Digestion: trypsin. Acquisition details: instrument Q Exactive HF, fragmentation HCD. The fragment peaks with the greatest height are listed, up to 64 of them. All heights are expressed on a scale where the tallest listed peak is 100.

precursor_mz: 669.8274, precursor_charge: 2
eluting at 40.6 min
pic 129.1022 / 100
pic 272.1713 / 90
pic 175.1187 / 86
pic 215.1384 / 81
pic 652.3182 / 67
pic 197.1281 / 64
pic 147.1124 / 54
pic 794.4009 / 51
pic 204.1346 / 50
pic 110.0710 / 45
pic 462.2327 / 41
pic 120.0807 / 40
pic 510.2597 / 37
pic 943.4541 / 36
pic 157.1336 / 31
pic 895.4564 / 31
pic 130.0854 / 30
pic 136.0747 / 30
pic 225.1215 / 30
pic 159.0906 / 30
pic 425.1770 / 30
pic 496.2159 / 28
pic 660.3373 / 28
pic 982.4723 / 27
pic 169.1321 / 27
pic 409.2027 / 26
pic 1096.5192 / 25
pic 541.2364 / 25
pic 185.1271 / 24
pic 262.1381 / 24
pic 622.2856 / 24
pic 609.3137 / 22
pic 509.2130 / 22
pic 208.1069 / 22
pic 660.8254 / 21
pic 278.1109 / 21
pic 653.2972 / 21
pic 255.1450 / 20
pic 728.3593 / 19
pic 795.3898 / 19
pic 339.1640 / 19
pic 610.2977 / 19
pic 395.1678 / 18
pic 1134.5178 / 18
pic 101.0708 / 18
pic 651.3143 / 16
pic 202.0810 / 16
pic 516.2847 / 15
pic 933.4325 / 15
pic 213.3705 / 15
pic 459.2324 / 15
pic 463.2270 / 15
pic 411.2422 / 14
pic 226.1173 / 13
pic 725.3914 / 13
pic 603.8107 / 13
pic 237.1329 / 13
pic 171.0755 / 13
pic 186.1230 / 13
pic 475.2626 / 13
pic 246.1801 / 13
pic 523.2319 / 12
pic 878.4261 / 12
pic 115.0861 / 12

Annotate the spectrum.
147.11 (y1 +K), 262.14 (y2 +D), 409.20 (y3 +F), 510.26 (y4 +T), 609.31 (y5 +V), 794.40 (y7 +GQ), 895.46 (y8 +T), 982.47 (y9 +S), 1096.52 (y10 +N), 129.10 (y1-H2O), 130.09 (y1-NH3), 878.43 (y8-NH3), 225.12 (b2-H2O), 339.16 (b3-H2O), 215.14 (a2), 660.83 (p-H2O(2+)), 101.07 (Imm-Q), 120.08 (Imm-F)

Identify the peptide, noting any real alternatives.
1) ELNSTGQVTFDK | highly likely, 90%

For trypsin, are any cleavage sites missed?
No, none.

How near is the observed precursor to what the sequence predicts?
With a calculated m/z of 669.8304, the error comes to -4.5 ppm.

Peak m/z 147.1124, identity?
The peak at m/z 147.1124 belongs to y1, i.e. the last residue (K), charge 1+.